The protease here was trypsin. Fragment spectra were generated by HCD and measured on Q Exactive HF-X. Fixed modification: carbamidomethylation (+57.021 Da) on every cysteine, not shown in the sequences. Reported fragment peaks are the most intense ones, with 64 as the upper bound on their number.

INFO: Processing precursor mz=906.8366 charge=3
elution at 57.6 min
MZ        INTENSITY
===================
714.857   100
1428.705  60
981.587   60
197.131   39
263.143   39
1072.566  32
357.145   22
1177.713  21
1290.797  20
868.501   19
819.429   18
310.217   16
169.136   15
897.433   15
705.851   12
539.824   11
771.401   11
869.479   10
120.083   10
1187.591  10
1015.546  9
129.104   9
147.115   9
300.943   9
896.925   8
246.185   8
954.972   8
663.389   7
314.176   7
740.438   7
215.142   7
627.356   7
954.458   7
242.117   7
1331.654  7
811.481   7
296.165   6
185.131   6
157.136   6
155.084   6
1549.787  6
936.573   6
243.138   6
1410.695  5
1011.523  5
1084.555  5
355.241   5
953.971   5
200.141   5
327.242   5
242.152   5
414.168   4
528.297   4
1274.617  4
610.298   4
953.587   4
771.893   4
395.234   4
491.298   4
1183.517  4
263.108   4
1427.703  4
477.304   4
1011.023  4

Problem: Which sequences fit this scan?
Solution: AKEQAVLAGIPVIPGSN[Deamidated]GPVSDLEEVK [near certain]

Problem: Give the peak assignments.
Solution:
- y14++, 714.857
- y14, 1428.705
- b10, 981.587
- int PV, 197.131
- y10, 1072.566
- int PGSN[Deamidated], 357.145
- b12, 1177.713
- b13, 1290.797
- b9, 868.501
- y7, 819.429
- int IPV, 310.217
- int PV-CO, 169.136
- y14-H2O++, 705.851
- b11++, 539.824
- y15++, 771.401
- y11, 1187.591
- y9, 1015.546
- y1-H2O, 129.104
- y1, 147.115
- y2, 246.185
- b7, 740.438
- int LE-CO, 215.142
- b6, 627.356
- int PGS, 242.117
- y13, 1331.654
- b8, 811.481
- int LA, 185.131
- int LA-CO, 157.136
- int PG, 155.084
- int LE, 243.138
- y14-H2O, 1410.695
- int AVLA, 355.241
- b2, 200.141
- int LAG, 242.152
- int PGSN[Deamidated]G, 414.168
- y12, 1274.617
- a10, 953.587
- b10++, 491.298